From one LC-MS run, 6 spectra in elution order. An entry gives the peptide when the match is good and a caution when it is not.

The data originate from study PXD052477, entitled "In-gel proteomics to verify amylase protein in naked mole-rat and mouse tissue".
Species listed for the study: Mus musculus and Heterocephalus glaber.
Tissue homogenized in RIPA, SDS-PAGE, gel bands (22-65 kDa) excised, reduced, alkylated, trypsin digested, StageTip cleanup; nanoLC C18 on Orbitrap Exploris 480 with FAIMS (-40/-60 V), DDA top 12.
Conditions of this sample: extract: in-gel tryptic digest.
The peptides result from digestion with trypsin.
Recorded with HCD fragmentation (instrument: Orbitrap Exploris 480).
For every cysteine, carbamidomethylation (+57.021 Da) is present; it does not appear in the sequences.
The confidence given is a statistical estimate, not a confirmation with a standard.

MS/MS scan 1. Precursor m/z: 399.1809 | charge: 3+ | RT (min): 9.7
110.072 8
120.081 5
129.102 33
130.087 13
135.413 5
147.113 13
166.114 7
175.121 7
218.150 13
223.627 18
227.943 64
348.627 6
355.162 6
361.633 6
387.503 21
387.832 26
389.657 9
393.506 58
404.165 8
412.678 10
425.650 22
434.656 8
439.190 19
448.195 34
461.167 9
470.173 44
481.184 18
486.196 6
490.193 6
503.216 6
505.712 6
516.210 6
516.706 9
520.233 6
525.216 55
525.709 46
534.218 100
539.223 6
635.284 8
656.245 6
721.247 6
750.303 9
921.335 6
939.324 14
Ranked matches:
  KGDAPAAEAEAK and a calcium ion in place of two protons (+37.947 Da), position not fixed by the fragments [fairly high, 90%]
Peak labels: [(534.218, "y11²⁺"), (393.506, "precursor-NH3³⁺"), (525.216, "b11²⁺"), (525.709, "y11-NH3²⁺"), (448.195, "y9²⁺"), (129.102, "y1-H2O"), (439.190, "y9-H2O²⁺"), (481.184, "b10-NH3²⁺"), (218.150, "y2"), (147.113, "y1"), (130.087, "y1-NH3"), (412.678, "y8²⁺"), (389.657, "b8²⁺"), (516.706, "b11-NH3²⁺"), (404.165, "y8-NH3²⁺"), (516.210, "b11-H2O²⁺"), (505.712, "y10²⁺"), (355.162, "b4-NH3")]

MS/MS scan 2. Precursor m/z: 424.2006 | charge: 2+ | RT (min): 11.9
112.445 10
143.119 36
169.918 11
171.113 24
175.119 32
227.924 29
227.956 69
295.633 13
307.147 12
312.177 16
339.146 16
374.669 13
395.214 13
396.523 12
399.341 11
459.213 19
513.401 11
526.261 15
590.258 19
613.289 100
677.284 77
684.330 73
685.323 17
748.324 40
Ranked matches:
  VASMM[Oxidation]HR [high, 98%]
Peak labels: [(613.289, "y5-CH4SO"), (677.284, "y5"), (748.324, "y6"), (143.119, "a2"), (175.119, "y1"), (171.113, "b2"), (590.258, "y4"), (459.213, "y3"), (339.146, "y5²⁺"), (312.177, "y2"), (374.669, "y6²⁺"), (295.633, "y4²⁺"), (395.214, "y3-CH4SO"), (307.147, "y5-CH4SO²⁺")]

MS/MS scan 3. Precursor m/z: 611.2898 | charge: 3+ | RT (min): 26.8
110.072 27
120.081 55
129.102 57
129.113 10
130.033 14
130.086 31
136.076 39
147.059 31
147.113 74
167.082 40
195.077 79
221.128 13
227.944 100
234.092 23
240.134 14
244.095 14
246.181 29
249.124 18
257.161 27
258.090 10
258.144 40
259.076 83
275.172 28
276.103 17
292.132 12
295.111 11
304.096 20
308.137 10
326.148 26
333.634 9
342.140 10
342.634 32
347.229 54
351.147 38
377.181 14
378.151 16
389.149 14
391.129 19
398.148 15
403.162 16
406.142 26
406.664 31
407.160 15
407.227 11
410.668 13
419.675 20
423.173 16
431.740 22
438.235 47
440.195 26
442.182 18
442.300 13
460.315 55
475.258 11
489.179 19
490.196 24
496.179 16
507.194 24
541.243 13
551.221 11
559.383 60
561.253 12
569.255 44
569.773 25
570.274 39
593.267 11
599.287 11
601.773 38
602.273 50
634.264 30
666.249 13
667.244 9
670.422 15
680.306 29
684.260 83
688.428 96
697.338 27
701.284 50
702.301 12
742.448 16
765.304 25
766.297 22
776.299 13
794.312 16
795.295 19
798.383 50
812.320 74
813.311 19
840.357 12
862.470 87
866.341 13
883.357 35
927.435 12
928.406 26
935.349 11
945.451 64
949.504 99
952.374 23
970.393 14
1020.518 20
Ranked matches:
  STHNEDQASCEVLNVK via the M+1 peak [medium, 80%]
  STHNEDQASCEVLN[Deamidated]VK [very low, 10%]
A deamidated peptide is hard to tell from a heavier isotope of the unmodified one.
Peak labels (best match): [(684.260, "b6"), (812.320, "b7"), (147.113, "y1"), (129.102, "y1-H2O"), (883.357, "b8"), (342.634, "b6²⁺"), (130.086, "y1-NH3"), (406.664, "b7²⁺"), (246.181, "y2"), (110.072, "Imm-H"), (326.148, "b3"), (440.195, "b4"), (952.374, "b9-H2O"), (795.295, "b7-NH3"), (442.182, "b8²⁺"), (496.179, "int. HNED"), (794.312, "b7-H2O"), (398.148, "b7-NH3²⁺"), (970.393, "b9"), (389.149, "int. CEV"), (866.341, "b8-NH3"), (666.249, "b6-H2O"), (551.221, "b5-H2O"), (308.137, "b3-H2O"), (333.634, "b6-H2O²⁺")]

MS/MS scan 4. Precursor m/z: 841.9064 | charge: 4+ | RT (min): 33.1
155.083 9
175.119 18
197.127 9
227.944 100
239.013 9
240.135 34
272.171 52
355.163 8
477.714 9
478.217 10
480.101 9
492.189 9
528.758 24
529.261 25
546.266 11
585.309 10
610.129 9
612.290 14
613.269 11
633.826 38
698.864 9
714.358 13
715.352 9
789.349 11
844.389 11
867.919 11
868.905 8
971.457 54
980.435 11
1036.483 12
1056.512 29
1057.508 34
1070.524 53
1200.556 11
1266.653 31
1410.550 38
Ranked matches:
  GTVEGSVQEVQEEKEPEAGNPVVQEESSVHR via the M+1 peak [low, 60%]
Peak labels: [(971.457, "y8"), (1070.524, "y9"), (633.826, "y11²⁺"), (240.135, "b3-H2O"), (1266.653, "y11"), (175.119, "y1"), (612.290, "b7-H2O"), (714.358, "y6"), (867.919, "y16²⁺"), (478.217, "y8-NH3²⁺+i"), (585.309, "y5"), (477.714, "y8-NH3²⁺"), (355.163, "int. PEAG")]

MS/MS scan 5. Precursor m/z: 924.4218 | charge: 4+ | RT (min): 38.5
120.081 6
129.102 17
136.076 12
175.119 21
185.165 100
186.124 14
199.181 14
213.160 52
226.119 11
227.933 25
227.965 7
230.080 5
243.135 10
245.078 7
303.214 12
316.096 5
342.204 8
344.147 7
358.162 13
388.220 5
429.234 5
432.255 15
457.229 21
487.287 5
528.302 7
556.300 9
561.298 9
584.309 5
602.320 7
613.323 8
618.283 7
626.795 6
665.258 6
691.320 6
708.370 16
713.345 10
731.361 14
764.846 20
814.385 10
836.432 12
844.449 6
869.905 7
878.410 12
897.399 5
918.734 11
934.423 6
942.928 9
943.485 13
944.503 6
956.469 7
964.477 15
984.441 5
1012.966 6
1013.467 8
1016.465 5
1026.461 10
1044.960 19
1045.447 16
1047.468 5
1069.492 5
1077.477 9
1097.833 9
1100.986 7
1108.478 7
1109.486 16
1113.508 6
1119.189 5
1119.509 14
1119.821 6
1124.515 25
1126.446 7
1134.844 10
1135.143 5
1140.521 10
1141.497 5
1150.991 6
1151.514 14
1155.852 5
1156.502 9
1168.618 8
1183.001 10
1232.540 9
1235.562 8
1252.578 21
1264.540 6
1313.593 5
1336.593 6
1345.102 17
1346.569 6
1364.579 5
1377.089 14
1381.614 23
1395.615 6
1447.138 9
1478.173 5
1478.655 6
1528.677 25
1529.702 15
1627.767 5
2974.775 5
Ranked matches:
  VLDDVGKN[Deamidated]TPQYMESMEQVFEQCQQFEEKR via the M+1 peak [medium, 75%]
  VLDDVGKNTPQYMESMEQVFEQCQQFEEKR via the M+2 peak [very low, 15%]
A deamidated peptide is hard to tell from a heavier isotope of the unmodified one.
Peak labels (best match): [(185.165, "a2"), (213.160, "b2"), (1124.515, "y8"), (1528.677, "y11"), (1381.614, "y10"), (1252.578, "y9"), (175.119, "y1"), (764.846, "y11²⁺"), (708.370, "y5"), (964.477, "y7"), (432.255, "y3"), (186.124, "int. GK"), (943.485, "b9"), (836.432, "y6"), (878.410, "y13²⁺"), (136.076, "Imm-Y"), (303.214, "y2"), (226.119, "int. PQ"), (814.385, "y12²⁺"), (561.298, "y4"), (942.928, "y14²⁺"), (1235.562, "y9-NH3"), (344.147, "int. LDD"), (618.283, "y9-NH3²⁺"), (869.905, "y13-NH3²⁺"), (120.081, "Imm-F"), (934.423, "y14-NH3²⁺"), (626.795, "y9²⁺"), (691.320, "y10²⁺"), (1627.767, "y12"), (1364.579, "y10-NH3")]

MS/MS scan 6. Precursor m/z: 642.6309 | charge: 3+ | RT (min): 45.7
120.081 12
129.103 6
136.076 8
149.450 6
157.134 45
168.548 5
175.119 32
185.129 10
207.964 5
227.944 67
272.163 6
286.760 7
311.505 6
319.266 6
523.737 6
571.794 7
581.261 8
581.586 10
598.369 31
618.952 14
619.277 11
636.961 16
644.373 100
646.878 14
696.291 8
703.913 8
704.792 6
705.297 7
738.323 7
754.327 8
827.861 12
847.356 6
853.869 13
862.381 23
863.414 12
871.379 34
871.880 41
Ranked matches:
  AISFVGSNQAGEYIFER plus a calcium ion in place of two protons (+37.947 Da), site not determined [low, 40%]
Peak labels: [(157.134, "a2"), (871.880, "y15²⁺+i"), (871.379, "y15²⁺"), (175.119, "y1"), (862.381, "y15-H2O²⁺"), (636.961, "precursor-NH3³⁺"), (618.952, "y16³⁺"), (120.081, "Imm-F"), (827.861, "y14²⁺"), (185.129, "b2"), (136.076, "Imm-Y"), (754.327, "y13²⁺"), (705.297, "y12²⁺+i"), (704.792, "y12²⁺"), (272.163, "b3")]